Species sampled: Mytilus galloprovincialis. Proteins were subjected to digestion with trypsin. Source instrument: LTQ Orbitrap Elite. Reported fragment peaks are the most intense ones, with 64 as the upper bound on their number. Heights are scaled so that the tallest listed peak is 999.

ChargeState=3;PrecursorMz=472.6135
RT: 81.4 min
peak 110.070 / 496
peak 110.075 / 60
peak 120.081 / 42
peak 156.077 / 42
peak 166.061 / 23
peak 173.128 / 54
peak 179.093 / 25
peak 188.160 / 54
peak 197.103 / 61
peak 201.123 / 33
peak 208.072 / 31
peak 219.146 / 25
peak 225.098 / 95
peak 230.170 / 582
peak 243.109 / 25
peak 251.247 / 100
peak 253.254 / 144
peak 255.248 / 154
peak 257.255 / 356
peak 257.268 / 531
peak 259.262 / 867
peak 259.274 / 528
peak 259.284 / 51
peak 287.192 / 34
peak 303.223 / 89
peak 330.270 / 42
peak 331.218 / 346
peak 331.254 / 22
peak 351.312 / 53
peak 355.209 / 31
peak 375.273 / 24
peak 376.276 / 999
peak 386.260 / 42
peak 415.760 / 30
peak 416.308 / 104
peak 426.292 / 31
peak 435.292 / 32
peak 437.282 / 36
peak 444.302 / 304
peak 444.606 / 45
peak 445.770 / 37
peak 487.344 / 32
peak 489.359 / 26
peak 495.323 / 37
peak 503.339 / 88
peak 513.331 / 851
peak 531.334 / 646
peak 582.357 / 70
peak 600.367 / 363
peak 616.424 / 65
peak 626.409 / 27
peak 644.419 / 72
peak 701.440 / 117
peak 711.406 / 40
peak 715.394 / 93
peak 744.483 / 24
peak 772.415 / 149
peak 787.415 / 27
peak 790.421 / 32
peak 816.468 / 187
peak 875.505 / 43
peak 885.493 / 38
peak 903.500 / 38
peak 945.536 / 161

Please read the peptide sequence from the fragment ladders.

Precursor m/z = 472.6135, charge = 3+, neutral mass = 1414.819 Da.

y ladder as read from the C-terminus, with water plus a proton (19.018) as the base:
y1 376.276: +357.258 = K(+229.16)
y2 513.331: +137.055 = H
y3 600.367: +87.036 = S
y4 715.394: +115.027 = a gap consistent with D
y5 772.415: +57.021 = G
y6 885.493: +113.078 = L/I
The gap from the last y ion to the whole peptide (MH+) is 530.33, which corresponds to a gap, not read here

b ions read from the N-terminal end; the starting point is a proton (1.007):
b1 331.218: +330.211 = T with the terminal +229.16
b2 444.302: +113.084 = L/I
b3 531.334: +87.032 = S
b4 644.419: +113.085 = L/I
b5 701.440: +57.021 = G
b6 816.468: +115.028 = a gap consistent with D
b7 903.500: +87.032 = S
Step from the last b ion to MH+ less water: 494.32 = tentatively H + K(+229.16), order unknown

That gives (tmt)-TLSLG[115.028 Da]SHK(tmt); these steps do not settle the rest. I and L are not distinguished.

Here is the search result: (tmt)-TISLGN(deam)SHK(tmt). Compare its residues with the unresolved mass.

Gap 115.028 -> N(deam) (115.027)
Its calculated mass is 1414.819 Da, and the precursor gives 1414.819.

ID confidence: 0.99
Explained peaks:
| m/z | ion |
|---|---|
| 110.070 | imm. H |
| 173.128 | internal IS-CO |
| 197.103 | internal SH-CO |
| 201.123 | internal IS |
| 225.098 | internal SH |
| 230.170 | tag ion |
| 303.223 | a1 |
| 331.218 | b1 |
| 376.276 | y1 |
| 416.308 | a2 |
| 426.292 | b2-H2O |
| 444.302 | b2 |
| 495.323 | y2-H2O |
| 503.339 | a3 |
| 513.331 | y2 |
| 531.334 | b3 |
| 582.357 | y3-H2O |
| 600.367 | y3 |
| 616.424 | a4 |
| 626.409 | b4-H2O |
| 644.419 | b4 |
| 701.440 | b5 |
| 715.394 | y4 |
| 772.415 | y5 |
| 816.468 | b6 |
| 875.505 | a7 |
| 885.493 | y6 |
| 903.500 | b7 |